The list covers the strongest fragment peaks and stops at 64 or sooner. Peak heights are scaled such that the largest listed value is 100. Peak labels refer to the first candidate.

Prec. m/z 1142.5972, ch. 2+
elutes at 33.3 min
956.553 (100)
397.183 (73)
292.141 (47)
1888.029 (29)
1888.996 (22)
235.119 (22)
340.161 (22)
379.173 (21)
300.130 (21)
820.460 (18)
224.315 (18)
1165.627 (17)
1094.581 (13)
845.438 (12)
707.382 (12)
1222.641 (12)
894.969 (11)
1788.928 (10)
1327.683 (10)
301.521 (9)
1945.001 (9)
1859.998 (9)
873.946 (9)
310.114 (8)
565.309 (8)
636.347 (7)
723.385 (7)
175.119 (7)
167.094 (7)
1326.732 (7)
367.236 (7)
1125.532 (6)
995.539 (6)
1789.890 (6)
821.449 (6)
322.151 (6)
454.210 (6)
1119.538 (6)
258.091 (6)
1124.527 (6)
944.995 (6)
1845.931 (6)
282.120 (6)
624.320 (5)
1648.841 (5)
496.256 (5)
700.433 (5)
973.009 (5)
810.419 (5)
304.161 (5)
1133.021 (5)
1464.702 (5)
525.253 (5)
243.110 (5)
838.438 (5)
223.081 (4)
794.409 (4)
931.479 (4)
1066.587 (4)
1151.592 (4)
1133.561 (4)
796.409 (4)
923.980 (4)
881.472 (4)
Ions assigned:
300.130 → y2
397.183 → y3
496.256 → y4
1327.683 → y12
1464.702 → y13
1648.841 → y15
565.309 → b6
636.347 → b7
707.382 → b8
820.460 → b9
1094.581 → b11
1165.627 → b12
845.438 → b17²⁺
1788.928 → b18
894.969 → b18²⁺
1888.029 → b19
282.120 → y2-H2O
379.173 → y3-H2O
1066.587 → a11
1859.998 → a19
367.236 → int(PVAV)
454.210 → int(PC[+57.0215]PV)
525.253 → int(PC[+57.0215]PVA)
624.320 → int(PC[+57.0215]PVAV)
Top candidate: IGSVAHAALHHAPC[+57.0215]PVAVVPH[+57.0215]S (0.75)
Neutral mass: 2283.180 Da

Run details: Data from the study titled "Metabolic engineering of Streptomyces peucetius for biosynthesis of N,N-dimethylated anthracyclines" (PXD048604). This sample is of Streptomyces peucetius subsp. caesius origin. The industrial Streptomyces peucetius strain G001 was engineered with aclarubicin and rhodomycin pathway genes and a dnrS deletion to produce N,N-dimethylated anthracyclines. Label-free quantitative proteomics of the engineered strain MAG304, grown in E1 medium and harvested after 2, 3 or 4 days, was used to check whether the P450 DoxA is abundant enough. Cleaved with trypsin. Recorded with HCD fragmentation (instrument: Q Exactive HF).